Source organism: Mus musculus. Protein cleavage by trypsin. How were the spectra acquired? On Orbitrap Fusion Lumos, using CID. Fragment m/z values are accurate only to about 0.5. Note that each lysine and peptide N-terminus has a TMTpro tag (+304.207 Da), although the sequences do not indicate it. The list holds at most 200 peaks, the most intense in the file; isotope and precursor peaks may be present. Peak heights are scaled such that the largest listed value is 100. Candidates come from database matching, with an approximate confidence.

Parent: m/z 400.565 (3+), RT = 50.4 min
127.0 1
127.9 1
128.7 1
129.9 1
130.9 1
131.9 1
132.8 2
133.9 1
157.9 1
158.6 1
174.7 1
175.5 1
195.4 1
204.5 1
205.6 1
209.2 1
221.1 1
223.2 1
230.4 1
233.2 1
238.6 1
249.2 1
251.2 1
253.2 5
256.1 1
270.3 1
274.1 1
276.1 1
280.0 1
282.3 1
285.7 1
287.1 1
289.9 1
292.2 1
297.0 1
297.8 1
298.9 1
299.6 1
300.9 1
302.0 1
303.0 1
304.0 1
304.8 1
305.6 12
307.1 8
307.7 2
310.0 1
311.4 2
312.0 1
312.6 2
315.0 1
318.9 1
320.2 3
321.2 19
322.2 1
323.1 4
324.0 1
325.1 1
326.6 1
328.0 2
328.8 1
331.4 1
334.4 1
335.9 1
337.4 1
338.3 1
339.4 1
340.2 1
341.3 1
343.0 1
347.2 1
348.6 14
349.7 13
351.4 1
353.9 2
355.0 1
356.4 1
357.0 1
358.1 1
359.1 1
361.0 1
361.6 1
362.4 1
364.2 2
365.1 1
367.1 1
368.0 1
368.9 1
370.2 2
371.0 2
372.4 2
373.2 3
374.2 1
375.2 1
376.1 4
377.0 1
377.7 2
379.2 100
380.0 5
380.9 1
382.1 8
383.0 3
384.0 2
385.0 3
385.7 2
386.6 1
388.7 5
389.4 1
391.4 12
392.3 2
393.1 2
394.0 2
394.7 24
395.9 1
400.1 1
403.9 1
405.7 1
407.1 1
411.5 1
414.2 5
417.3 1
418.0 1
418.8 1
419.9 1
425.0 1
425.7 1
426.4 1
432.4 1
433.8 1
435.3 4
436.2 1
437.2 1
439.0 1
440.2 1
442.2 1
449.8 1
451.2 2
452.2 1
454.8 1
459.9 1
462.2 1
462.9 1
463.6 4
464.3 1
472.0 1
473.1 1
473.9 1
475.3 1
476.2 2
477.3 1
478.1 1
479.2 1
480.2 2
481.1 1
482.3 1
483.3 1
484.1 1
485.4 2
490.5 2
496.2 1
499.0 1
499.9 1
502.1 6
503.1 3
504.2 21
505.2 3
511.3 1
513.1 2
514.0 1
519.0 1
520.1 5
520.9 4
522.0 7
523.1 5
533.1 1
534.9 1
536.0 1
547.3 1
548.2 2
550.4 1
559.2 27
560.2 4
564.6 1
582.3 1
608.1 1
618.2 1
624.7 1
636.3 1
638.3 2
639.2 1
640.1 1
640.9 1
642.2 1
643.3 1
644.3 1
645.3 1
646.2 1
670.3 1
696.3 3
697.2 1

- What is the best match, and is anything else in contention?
  AQHGEVVR
Conf.: near certain

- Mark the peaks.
  373.2 = y3+, 502.1 = y4+, 559.2 = y5+, 696.3 = y6+, 348.6 = y6++, 376.1 = b1+, 504.2 = b2+, 321.2 = b3++, 414.2 = b5++, 463.6 = b6++, 476.2 = a2+, 394.7 = p-H2O+++, 374.2 = y3+ isotope, 377.0 = b1+ isotope, 503.1 = y4+ isotope, 505.2 = b2+ isotope, 560.2 = y5+ isotope, 697.2 = y6+ isotope